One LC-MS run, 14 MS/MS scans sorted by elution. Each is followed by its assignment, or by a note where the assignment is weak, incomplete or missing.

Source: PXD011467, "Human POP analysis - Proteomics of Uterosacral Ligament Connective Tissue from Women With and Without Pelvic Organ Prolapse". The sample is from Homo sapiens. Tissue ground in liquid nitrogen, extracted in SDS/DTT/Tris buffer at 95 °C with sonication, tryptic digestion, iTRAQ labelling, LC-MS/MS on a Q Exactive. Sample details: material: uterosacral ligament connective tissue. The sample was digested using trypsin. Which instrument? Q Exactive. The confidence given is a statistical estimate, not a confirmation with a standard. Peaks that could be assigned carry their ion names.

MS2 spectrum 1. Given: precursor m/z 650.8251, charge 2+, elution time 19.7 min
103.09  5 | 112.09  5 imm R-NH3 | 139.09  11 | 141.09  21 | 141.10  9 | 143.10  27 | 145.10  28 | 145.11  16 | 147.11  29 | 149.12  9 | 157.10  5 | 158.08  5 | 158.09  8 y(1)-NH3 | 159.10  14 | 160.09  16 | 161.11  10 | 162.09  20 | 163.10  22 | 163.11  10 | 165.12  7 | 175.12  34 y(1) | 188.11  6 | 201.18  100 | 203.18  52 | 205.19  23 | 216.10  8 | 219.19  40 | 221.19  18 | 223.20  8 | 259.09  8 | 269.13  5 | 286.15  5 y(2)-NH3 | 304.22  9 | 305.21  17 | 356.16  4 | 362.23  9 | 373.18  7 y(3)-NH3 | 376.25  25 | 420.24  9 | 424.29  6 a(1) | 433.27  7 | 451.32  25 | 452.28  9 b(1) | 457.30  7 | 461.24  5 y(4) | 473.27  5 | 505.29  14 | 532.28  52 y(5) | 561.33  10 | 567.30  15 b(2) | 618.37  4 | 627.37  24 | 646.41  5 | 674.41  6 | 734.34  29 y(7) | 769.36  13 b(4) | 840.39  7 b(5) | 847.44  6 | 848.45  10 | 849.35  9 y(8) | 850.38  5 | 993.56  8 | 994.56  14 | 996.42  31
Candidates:
1. (itraq8)-FDSDAASQR (confidence 99%)

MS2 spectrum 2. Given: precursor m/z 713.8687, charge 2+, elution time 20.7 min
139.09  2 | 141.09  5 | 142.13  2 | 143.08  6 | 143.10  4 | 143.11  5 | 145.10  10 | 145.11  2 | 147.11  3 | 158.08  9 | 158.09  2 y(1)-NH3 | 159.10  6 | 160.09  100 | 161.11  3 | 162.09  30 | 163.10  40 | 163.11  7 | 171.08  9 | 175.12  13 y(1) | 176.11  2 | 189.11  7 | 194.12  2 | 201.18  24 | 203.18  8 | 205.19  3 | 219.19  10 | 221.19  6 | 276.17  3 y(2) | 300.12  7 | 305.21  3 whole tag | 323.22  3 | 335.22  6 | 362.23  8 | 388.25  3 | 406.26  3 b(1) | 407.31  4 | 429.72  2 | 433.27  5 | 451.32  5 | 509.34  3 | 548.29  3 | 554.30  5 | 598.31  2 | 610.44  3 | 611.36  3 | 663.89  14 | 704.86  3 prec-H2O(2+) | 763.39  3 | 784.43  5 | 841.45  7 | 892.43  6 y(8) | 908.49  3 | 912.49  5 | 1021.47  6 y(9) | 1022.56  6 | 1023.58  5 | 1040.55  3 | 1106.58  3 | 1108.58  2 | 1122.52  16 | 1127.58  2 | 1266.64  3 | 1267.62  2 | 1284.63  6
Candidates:
1. (itraq8)-TEGNC(cam)TALTR (confidence 90%)

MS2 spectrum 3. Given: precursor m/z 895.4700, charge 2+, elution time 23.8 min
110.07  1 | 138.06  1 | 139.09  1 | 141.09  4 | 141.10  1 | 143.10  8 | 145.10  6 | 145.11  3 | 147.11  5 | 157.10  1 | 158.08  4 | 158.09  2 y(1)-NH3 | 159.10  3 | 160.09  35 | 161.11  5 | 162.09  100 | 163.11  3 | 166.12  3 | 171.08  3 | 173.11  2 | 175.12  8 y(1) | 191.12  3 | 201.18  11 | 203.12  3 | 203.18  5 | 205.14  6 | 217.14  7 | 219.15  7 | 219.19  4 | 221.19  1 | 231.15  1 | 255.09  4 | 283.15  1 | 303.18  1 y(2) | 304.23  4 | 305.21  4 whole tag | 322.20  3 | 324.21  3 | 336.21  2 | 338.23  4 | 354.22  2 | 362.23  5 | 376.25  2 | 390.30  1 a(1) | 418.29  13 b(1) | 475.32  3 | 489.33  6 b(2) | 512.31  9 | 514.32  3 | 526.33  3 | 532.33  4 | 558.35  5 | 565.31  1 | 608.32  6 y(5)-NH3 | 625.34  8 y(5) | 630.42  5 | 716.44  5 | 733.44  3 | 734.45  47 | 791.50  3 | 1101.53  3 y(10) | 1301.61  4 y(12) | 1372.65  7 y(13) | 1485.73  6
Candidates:
1. (itraq8)-LAAESSSSQPPQQR (confidence 90%)

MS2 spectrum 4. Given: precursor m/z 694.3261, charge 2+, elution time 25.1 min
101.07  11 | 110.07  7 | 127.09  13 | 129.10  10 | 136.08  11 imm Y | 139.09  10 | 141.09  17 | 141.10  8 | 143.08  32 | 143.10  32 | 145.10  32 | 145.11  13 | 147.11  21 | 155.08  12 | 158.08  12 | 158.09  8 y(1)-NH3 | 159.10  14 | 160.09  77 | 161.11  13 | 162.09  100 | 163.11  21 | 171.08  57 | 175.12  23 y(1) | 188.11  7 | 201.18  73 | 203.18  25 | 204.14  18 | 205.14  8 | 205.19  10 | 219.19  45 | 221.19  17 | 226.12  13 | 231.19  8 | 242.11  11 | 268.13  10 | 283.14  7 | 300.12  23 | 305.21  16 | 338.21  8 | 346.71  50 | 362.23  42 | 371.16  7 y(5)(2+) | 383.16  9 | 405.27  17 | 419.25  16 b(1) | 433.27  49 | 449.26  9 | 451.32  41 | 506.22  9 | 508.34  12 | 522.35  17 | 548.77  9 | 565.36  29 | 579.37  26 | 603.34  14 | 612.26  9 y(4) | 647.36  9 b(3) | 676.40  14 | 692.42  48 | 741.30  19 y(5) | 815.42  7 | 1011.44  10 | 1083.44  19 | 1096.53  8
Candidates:
1. (itraq8)-NLDENYC(cam)R (confidence 90%)

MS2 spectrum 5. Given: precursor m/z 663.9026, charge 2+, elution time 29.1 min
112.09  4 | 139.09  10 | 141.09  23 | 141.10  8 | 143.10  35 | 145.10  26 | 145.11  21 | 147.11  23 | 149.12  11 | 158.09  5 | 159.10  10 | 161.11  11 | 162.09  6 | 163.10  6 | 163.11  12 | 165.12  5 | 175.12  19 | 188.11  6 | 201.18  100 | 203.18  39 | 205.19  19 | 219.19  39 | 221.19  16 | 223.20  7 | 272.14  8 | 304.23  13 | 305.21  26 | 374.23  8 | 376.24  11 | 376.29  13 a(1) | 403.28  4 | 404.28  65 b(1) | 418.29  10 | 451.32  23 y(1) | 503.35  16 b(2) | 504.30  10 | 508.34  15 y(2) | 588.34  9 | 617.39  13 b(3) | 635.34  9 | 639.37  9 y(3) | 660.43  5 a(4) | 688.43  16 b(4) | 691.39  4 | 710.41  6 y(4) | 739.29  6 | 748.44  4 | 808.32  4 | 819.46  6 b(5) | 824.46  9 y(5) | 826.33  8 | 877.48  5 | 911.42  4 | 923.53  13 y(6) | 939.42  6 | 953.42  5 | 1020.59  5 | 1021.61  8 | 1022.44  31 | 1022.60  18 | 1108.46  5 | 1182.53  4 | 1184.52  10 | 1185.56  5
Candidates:
1. (itraq8)-VVNAMGK(itraq8) (confidence 99%)

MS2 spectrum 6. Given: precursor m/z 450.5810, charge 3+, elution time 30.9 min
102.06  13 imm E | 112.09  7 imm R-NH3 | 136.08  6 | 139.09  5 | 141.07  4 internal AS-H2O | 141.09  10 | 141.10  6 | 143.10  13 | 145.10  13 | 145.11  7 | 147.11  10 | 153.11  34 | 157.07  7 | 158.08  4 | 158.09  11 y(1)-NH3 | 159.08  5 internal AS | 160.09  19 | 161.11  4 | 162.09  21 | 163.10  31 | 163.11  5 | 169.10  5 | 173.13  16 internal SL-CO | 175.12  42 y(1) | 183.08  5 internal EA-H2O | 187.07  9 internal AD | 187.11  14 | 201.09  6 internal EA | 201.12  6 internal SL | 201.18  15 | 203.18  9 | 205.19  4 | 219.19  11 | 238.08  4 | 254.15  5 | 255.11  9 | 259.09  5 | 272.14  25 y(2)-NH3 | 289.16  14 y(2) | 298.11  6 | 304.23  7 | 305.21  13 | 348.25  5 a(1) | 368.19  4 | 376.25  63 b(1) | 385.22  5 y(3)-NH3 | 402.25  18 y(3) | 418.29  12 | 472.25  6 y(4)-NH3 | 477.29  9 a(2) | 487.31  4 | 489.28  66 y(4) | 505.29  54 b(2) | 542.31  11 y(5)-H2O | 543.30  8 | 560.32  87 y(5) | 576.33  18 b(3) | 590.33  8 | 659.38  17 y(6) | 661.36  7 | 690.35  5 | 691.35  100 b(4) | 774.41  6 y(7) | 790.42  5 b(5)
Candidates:
1. (itraq8)-AEADVASLNR (confidence 99%)

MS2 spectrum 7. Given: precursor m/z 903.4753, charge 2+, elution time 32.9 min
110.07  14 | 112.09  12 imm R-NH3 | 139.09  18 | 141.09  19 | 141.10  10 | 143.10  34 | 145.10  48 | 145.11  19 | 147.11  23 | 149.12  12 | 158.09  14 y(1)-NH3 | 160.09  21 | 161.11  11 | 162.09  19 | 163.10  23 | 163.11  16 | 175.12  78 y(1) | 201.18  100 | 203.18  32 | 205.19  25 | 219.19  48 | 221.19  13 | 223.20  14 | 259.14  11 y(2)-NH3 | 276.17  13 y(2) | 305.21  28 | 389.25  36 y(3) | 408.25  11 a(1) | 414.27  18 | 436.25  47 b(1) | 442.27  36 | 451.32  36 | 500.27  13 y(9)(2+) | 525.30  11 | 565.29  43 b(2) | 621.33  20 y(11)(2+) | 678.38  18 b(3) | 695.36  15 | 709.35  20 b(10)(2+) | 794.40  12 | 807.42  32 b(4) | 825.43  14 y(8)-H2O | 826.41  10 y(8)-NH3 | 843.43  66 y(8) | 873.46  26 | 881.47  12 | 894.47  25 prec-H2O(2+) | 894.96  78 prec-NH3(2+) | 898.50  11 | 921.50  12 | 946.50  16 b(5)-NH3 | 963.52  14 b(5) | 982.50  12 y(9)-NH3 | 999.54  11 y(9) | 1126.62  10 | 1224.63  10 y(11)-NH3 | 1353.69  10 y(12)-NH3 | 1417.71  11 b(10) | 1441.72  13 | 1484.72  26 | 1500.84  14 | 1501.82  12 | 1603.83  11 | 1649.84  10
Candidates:
1. (itraq8)-MELERPGGNEITR (confidence 99%)

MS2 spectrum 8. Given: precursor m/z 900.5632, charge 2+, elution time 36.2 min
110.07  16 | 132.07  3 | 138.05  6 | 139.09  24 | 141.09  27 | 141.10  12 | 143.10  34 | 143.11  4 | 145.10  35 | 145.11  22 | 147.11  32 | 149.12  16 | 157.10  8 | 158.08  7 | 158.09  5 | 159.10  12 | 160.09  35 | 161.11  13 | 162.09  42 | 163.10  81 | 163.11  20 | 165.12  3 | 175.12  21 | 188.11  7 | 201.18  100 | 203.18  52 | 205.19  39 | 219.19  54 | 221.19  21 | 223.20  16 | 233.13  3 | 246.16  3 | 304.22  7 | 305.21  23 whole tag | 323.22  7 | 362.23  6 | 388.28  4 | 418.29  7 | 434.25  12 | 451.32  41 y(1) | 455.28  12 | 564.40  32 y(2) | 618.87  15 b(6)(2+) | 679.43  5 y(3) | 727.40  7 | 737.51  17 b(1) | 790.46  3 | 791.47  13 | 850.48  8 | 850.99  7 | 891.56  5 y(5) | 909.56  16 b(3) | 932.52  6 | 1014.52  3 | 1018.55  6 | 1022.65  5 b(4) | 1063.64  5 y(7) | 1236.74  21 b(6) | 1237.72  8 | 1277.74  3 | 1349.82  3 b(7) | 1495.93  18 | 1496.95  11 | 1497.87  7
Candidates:
1. (itraq8)-K(itraq8)GDIVDIK(itraq8) (confidence 90%)

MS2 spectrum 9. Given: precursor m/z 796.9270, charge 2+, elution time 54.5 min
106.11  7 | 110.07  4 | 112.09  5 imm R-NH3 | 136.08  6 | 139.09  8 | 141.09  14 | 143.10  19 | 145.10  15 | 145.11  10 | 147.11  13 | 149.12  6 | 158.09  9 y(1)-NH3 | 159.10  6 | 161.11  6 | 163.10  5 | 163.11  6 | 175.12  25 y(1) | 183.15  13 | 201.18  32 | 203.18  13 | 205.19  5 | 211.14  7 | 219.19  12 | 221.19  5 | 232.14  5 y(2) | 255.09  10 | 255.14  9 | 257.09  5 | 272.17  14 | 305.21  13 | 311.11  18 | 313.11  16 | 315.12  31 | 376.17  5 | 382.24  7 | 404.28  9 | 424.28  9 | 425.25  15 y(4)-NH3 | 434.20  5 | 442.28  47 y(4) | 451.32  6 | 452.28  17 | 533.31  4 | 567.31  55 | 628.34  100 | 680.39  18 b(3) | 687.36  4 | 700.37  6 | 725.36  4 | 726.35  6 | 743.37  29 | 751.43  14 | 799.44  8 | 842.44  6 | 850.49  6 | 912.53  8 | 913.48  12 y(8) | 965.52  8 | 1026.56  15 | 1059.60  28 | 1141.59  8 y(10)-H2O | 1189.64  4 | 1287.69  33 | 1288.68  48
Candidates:
1. (itraq8)-EFVLNDELPGR (confidence 55%)
2. (itraq8)-FEVLNDELPGR (confidence 5%)

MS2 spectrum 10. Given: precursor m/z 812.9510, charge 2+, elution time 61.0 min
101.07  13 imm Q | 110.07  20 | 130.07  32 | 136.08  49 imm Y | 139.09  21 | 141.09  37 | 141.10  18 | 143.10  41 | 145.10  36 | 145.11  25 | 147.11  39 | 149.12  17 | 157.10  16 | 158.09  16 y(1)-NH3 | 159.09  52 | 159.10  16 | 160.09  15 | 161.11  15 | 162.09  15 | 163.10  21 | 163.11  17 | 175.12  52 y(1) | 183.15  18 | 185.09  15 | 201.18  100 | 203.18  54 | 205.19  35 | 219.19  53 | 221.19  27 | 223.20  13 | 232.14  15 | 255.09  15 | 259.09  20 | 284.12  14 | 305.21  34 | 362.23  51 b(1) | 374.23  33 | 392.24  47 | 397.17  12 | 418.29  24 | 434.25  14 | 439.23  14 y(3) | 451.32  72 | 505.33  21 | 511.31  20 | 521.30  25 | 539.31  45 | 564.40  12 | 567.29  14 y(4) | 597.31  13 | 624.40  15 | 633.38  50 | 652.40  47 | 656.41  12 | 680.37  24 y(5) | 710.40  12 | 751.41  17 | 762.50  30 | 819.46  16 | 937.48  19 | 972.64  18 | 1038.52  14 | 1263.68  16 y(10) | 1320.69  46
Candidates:
1. (itraq8)-GPILMELQTYR (confidence 90%)

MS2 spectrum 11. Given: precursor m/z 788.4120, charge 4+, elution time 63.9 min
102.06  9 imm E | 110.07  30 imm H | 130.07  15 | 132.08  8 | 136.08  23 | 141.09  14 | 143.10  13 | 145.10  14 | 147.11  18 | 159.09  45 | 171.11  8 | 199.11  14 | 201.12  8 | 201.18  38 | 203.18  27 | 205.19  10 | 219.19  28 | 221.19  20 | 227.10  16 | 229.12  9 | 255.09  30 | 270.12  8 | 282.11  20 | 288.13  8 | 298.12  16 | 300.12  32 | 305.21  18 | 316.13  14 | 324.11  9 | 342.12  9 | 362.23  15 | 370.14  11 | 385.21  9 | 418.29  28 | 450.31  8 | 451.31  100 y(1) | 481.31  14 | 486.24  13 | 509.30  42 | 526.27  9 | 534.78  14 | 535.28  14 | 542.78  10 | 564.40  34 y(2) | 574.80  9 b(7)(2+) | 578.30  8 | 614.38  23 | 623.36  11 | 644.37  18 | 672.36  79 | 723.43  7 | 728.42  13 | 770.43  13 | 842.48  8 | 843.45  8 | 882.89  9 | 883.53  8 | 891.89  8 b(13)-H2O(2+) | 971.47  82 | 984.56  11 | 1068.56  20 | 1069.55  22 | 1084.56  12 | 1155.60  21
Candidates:
1. (itraq8)-TFHETLDC(cam)C(cam)GSSTLTALTTSVLK(itraq8) (confidence 60%)

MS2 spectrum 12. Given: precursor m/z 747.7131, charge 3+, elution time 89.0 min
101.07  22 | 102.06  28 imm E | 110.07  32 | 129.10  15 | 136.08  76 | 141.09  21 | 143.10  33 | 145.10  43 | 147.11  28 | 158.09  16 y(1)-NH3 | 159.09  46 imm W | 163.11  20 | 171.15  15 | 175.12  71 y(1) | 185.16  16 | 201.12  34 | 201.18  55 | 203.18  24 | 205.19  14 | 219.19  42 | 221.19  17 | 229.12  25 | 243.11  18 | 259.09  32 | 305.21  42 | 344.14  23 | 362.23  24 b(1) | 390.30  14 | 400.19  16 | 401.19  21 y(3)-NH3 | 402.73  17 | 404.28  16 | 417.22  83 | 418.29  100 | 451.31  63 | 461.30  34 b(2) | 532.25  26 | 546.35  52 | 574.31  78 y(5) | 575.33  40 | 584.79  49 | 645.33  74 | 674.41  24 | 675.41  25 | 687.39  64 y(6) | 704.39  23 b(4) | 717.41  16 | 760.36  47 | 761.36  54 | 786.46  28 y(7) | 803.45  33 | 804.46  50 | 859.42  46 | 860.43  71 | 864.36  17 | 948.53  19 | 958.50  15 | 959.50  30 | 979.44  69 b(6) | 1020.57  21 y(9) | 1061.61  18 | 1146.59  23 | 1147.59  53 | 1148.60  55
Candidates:
1. (itraq8)-GVNEC(cam)DIESFVLGVWGR (confidence 99%)

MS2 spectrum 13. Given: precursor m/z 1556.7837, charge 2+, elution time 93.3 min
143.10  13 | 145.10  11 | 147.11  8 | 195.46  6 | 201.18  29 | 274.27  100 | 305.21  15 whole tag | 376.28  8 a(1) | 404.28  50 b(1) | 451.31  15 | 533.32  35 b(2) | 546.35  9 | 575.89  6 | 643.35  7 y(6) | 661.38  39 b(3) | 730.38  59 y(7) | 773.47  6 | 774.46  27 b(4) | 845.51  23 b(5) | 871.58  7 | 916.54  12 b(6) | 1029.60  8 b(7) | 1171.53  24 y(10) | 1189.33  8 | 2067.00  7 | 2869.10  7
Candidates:
1. (itraq8)-VEQIAAIAQELNELDYYDSPSVNAR (confidence 90%)

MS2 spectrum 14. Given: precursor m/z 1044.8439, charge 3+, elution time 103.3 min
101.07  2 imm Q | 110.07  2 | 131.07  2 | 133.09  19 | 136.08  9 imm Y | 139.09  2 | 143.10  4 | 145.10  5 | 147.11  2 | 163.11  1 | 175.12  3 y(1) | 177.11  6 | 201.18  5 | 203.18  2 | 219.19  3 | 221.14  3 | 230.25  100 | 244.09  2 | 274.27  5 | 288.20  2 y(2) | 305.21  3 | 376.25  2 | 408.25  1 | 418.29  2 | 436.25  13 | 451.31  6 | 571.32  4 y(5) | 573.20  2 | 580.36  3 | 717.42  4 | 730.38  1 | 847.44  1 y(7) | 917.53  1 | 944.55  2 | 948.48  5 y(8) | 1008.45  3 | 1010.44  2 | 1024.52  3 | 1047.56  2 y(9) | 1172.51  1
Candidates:
1. (itraq8)-TLTYFNYDQSGDFQTVTFEGPEIR (confidence 90%)